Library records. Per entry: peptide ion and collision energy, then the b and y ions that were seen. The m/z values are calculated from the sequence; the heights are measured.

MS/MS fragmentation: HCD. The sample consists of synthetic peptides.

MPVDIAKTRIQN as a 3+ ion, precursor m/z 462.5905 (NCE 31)
133.061 / 5.00 <y1>
261.119 / 2.00 <y2>
380.227 / 3.00 <y6(2+)>
415.746 / 4.00 <y7(2+)>
443.196 / 2.00 <b4>
472.288 / 8.00 <y8(2+)>
529.801 / 21.00 <y9(2+)>
530.305 / 15.00 <y4>
579.336 / 24.00 <y10(2+)>
627.862 / 100.00 <y11(2+)>
631.352 / 17.00 <y5>
759.447 / 12.00 <y6>
830.484 / 16.00 <y7>
943.568 / 4.00 <y8>
1058.595 / 9.00 <y9>

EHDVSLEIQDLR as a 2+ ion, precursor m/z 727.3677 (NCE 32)
175.119 / 12.00 <y1>
267.109 / 68.99 <b2>
288.203 / 81.98 <y2>
382.136 / 60.99 <b3>
403.230 / 6.00 <y3>
481.204 / 15.00 <b4>
531.289 / 13.00 <y4>
568.236 / 6.00 <b5>
644.373 / 24.00 <y5>
662.846 / 18.01 <y11(2+)>
681.320 / 4.00 <b6>
773.415 / 29.00 <y6>
810.363 / 5.00 <b7>
886.499 / 30.00 <y7>
923.447 / 3.00 <b8>
973.531 / 100.00 <y8>
1072.600 / 42.99 <y9>
1166.532 / 2.00 <b10>
1187.627 / 81.01 <y10>

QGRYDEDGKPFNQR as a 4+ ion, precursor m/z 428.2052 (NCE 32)
175.119 / 7.00 <y1>
253.130 / 1.00 <b4(2+)>
303.178 / 6.00 <y2>
331.174 / 22.00 <y5(2+)>
342.188 / 1.00 <b3>
395.222 / 2.00 <y6(2+)>
417.220 / 17.00 <y3>
481.246 / 5.00 <y8(2+)>
505.252 / 4.00 <b4>
527.918 / 1.00 <y13(3+)>
545.767 / 1.00 <y9(2+)>
564.289 / 21.00 <y4>
661.342 / 100.00 <y5>
749.321 / 1.00 <b6>
921.370 / 3.00 <b8>

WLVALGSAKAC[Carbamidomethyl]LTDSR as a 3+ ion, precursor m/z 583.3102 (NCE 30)
175.119 / 4.00 <y1>
262.151 / 50.00 <y2>
300.171 / 45.00 <b2>
399.239 / 10.00 <b3>
470.276 / 5.00 <b4>
475.740 / 7.00 <y8(2+)>
478.226 / 7.00 <y4>
511.258 / 4.00 <y9(2+)>
554.774 / 6.00 <y10(2+)>
583.285 / 64.01 <y11(2+)>
591.310 / 7.00 <y5>
639.827 / 32.01 <y12(2+)>
675.346 / 64.99 <y13(2+)>
724.880 / 100.00 <y14(2+)>
751.340 / 12.00 <y6>
781.422 / 23.00 <y15(2+)>
822.377 / 25.00 <y7>
950.472 / 11.00 <y8>
1021.510 / 5.00 <y9>
1108.542 / 2.00 <y10>
1165.563 / 7.00 <y11>

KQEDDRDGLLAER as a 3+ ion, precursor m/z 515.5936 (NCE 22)
175.119 / 9.00 <y1>
257.161 / 3.00 <b2>
375.199 / 3.00 <y3>
386.203 / 1.00 <b3>
386.683 / 1.00 <b6(2+)>
444.196 / 8.00 <b7(2+)>
465.262 / 14.00 <y8(2+)>
488.283 / 3.00 <y4>
501.230 / 33.01 <b4>
522.775 / 100.00 <y9(2+)>
529.249 / 3.00 <b9(2+)>
580.289 / 6.00 <y10(2+)>
585.791 / 2.00 <b10(2+)>
616.257 / 2.00 <b5>
621.310 / 2.00 <b11(2+)>
644.810 / 29.00 <y11(2+)>
658.388 / 3.00 <y6>
685.831 / 8.00 <b12(2+)>
708.839 / 79.00 <y12(2+)>

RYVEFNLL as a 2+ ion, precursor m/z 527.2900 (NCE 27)
132.102 / 13.00 <y1>
245.186 / 11.00 <y2>
348.179 / 3.00 <b5(2+)>
405.201 / 6.00 <b6(2+)>
419.240 / 8.00 <b3>
461.743 / 7.00 <b7(2+)>
548.283 / 28.00 <b4>
695.351 / 18.01 <b5>
809.394 / 100.00 <b6>
922.478 / 27.00 <b7>

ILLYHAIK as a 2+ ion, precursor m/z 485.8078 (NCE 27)
147.113 / 6.00 <y1>
227.175 / 42.99 <b2>
260.197 / 2.00 <y2>
331.234 / 5.00 <y3>
340.259 / 4.00 <b3>
372.724 / 12.00 <y6(2+)>
429.266 / 20.00 <y7(2+)>
468.293 / 11.00 <y4>
631.356 / 29.00 <y5>
640.382 / 1.00 <b5>
711.419 / 7.00 <b6>
744.440 / 100.00 <y6>
824.503 / 3.00 <b7>
857.524 / 28.00 <y7>

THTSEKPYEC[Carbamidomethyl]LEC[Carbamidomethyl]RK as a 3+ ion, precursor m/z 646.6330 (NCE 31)
147.113 / 4.00 <y1>
239.114 / 89.99 <b2>
303.214 / 1.00 <y2>
340.162 / 12.00 <b3>
433.205 / 5.00 <y6(2+)>
463.245 / 11.00 <y3>
472.727 / 2.00 <b8(2+)>
497.726 / 2.00 <y7(2+)>
537.249 / 3.00 <b9(2+)>
556.236 / 3.00 <b5>
592.287 / 11.00 <y4>
617.264 / 2.00 <b10(2+)>
627.784 / 24.00 <y9(2+)>
673.806 / 2.00 <b11(2+)>
684.331 / 3.00 <b6>
691.831 / 14.00 <y10(2+)>
705.371 / 10.00 <y5>
756.353 / 5.00 <y11(2+)>
799.869 / 28.00 <y12(2+)>
850.393 / 100.00 <y13(2+)>
865.402 / 18.01 <y6>
896.393 / 2.00 <b14(2+)>
944.447 / 1.00 <b8>
994.444 / 11.00 <y7>
1157.508 / 6.00 <y8>
1254.561 / 35.01 <y9>